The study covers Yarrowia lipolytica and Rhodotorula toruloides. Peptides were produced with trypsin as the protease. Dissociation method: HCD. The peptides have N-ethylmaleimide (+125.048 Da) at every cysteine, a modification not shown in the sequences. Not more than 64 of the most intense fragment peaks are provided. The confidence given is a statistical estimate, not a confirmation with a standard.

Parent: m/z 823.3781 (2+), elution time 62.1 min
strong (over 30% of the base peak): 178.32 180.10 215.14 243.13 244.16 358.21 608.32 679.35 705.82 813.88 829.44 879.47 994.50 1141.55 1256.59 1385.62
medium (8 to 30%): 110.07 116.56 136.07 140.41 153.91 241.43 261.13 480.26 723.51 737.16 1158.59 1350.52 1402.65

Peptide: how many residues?
Length: 15 residues.

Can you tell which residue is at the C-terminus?
Arginine [R].

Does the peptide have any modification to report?
Yes. Present: oxidation on M2.

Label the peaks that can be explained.
480.26: y4
608.32: y6
679.35: y7
879.47: y9
994.50: y10
1141.55: y11
1256.59: y12
1385.62: y13
261.13: b2
136.07: immonium Y

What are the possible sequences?
LM(ox)EDFDSLAGAAAYR
Estimated confidence: 0.99

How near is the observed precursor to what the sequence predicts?
The theoretical value, m/z 823.3800, yields a relative error of -2.3 ppm.